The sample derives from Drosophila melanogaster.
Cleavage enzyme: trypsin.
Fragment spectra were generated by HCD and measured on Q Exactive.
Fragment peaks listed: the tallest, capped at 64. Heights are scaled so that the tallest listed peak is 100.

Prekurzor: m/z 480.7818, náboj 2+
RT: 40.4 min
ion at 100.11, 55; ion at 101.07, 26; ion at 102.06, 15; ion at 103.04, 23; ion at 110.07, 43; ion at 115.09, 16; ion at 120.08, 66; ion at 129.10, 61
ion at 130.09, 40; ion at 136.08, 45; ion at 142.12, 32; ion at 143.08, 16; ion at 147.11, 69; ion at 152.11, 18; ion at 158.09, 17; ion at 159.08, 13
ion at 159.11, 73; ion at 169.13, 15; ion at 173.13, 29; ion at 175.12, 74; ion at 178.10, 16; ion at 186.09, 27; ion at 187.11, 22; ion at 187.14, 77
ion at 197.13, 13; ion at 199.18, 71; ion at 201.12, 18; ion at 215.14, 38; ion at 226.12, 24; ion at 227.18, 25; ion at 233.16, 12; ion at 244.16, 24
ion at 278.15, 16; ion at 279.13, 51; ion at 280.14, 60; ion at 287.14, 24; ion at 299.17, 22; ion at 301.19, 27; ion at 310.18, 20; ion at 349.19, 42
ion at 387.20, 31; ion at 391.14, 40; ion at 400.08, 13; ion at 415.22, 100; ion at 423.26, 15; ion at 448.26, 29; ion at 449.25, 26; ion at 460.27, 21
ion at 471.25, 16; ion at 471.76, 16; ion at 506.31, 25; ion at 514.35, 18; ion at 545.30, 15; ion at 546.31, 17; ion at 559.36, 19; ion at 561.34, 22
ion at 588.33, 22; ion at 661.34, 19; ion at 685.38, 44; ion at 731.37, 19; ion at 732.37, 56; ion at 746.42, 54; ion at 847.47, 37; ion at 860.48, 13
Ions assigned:
- y1, 147.11
- y2, 278.15
- y3, 349.19
- y4, 448.26
- y5, 561.34
- y7, 746.42
- y8, 847.47
- b2, 215.14
- y1-H2O, 129.10
- y1-NH3, 130.09
- b2-H2O, 197.13
- a2, 187.14
- a3, 244.16
- internal TGQ, 287.14
- internal GQI, 299.17
- imm(Q), 101.07
Proposed peptide: LTGQIVAMK
Match confidence: 99%
Modifications: none; Monoisotopic mass: 959.5474 Da; Matched intensity: 29%; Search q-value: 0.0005; Stretches of unproven order: G3-Q4